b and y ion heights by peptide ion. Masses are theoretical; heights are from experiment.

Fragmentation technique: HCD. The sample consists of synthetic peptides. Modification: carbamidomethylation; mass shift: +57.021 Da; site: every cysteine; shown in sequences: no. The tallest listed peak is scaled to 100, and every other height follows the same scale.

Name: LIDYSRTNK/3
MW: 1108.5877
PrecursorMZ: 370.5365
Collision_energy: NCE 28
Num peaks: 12
147.113 15 y_1
227.175 6 b_2
261.156 3 y_2
303.172 4 y_5^2
362.203 3 y_3
384.704 46 y_6^2
442.217 100 y_7^2
498.759 39 y_8^2
518.305 5 y_4
605.337 52 y_5
768.400 35 y_6
883.427 47 y_7

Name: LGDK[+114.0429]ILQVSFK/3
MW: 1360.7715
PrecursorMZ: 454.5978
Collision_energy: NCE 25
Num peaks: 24
147.113 10 y_1
171.113 8 b_2
240.644 3 y_4^2
264.642 3 b_4^2
286.140 5 b_3
294.181 14 y_2
304.674 6 y_5^2
321.184 9 b_5^2
361.216 20 y_6^2
377.727 12 b_6^2
381.213 48 y_3
441.756 6 b_7^2
480.282 81 y_4
491.290 1 b_8^2
528.278 30 b_4
538.827 5 y_8^2
596.340 13 y_9^2
608.340 93 y_5
624.851 16 y_10^2
641.362 100 b_5
721.424 38 y_6
754.446 18 b_6
834.508 4 y_7
882.504 5 b_7

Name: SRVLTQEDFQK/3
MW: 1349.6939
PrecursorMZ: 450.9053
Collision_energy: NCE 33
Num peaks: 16
147.113 22 y_1
244.140 42 b_2
275.171 17 y_2
279.174 12 b_5^2
343.209 73 b_3
422.240 30 y_3
448.211 3 y_7^2
456.293 100 b_4
537.267 37 y_4
557.341 36 b_5
666.309 42 y_5
685.399 18 b_6
794.368 9 y_6
814.442 1 b_7
895.416 5 y_7
929.469 6 b_8

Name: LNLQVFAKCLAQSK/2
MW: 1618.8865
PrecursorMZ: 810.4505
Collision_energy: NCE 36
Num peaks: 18
147.113 17 y_1
228.134 100 b_2
234.145 25 y_2
341.218 34 b_3
362.203 10 y_3
433.241 17 y_4
469.277 4 b_4
546.325 8 y_5
568.345 3 b_5
640.345 3 y_11^2
696.887 8 y_12^2
706.355 23 y_6
753.909 3 y_13^2
834.450 15 y_7
905.487 21 y_8
1052.556 37 y_9
1151.624 17 y_10
1279.683 3 y_11